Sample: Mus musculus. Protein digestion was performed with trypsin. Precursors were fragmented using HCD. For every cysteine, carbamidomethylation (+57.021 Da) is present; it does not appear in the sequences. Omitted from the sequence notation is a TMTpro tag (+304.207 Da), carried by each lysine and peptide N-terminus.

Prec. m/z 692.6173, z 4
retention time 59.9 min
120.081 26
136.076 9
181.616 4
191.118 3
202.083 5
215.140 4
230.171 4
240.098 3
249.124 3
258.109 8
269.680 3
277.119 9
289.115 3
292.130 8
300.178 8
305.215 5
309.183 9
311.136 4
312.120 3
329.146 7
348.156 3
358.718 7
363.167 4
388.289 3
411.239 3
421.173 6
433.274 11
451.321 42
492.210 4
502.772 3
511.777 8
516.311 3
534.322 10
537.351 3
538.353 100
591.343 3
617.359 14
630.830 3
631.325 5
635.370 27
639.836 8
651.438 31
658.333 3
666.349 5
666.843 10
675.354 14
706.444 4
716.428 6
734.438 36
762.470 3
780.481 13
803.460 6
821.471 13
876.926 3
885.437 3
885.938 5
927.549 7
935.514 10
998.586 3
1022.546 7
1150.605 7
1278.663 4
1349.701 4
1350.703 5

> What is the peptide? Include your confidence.
QTTVSNSQQAYQEAFEISK
How sure: very strong, 99%

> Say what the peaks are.
- 451.321: y1
- 538.353: y2
- 269.680: y2++
- 651.438: y3
- 780.481: y4
- 927.549: y5
- 998.586: y6
- 433.274: b1
- 534.322: b2
- 635.370: b3
- 734.438: b4
- 821.471: b5
- 935.514: b6
- 1022.546: b7
- 1150.605: b8
- 1278.663: b9
- 1349.701: b10
- 762.470: y4-H2O
- 516.311: b2-H2O
- 617.359: b3-H2O
- 716.428: b4-H2O
- 803.460: b5-H2O
- 706.444: a4
- 202.083: int(SN)
- 240.098: int(QE-H2O)
- 249.124: int(FE-CO)
- 258.109: int(QE)
- 277.119: int(FE)
- 289.115: int(SNS)
- 292.130: int(YQ)
- 311.136: int(QEA-H2O)
- 329.146: int(QEA)
- 348.156: int(EAF)
- 363.167: int(QAY)
- 421.173: int(YQE)
- 492.210: int(AYQE)
- 120.081: immonium F
- 136.076: immonium Y
- 305.215: tag ion
- 1350.703: b10 isotope

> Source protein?
14-3-3 protein beta/alpha (Ywhab, Q9CQV8), residues 141 to 159.

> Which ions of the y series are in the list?
y1, y2, y3, y4, y5 and y6.